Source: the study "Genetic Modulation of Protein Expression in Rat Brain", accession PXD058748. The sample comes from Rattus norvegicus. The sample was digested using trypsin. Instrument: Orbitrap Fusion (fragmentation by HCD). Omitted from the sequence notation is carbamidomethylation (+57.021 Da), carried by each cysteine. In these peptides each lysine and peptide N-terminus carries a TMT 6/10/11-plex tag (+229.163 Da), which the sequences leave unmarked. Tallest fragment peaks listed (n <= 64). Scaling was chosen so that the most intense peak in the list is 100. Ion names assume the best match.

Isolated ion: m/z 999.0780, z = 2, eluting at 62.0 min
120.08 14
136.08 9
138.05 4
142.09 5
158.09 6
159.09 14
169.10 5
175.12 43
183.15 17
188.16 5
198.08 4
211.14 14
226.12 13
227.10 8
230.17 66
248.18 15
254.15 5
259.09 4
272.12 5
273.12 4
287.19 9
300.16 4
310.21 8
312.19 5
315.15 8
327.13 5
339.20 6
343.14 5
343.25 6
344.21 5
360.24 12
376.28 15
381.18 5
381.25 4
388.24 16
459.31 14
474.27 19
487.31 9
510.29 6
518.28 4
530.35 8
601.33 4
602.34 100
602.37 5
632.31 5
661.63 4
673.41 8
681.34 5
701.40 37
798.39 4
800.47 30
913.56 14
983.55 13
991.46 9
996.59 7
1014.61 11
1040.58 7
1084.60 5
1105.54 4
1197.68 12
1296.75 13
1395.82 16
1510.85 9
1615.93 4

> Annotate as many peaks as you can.
175.12 y1 +R, 474.27 y4 +ALD, 983.55 y9, 1084.60 y10 +T, 1197.68 y11 +L, 1296.75 y12 +V, 1395.82 y13 +V, 1510.85 y14 +D, 287.19 b1 +G, 388.24 b2 +T, 487.31 b3 +V, 602.34 b4 +D, 701.40 b5 +V, 800.47 b6 +V, 913.56 b7 +L, 1014.61 b8 +T, 158.09 y1-NH3, 273.12 y2-NH3, 996.59 b8-H2O, 360.24 a2, 459.31 a3, 673.41 a5, 183.15 internal PL-CO, 211.14 internal PL, 272.12 internal AEA, 300.16 internal VAE, 310.21 internal PLV, 312.19 internal LTP, 381.25 internal PLVA, 510.29 internal PLVAE, 230.17 cleaved tag

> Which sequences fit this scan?
GTVDVVLTPLVAEALDR
Certainty: 99%

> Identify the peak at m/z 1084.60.
m/z 1084.60 is assigned as y10, that is, the last 10 residues (TPLVAEALDR), charge 1+.

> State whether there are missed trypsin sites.
None.

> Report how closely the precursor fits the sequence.
The computed m/z is 999.0776; the error is therefore +0.4 ppm.

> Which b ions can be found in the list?
b1, b2, b3, b4, b5, b6, b7 and b8.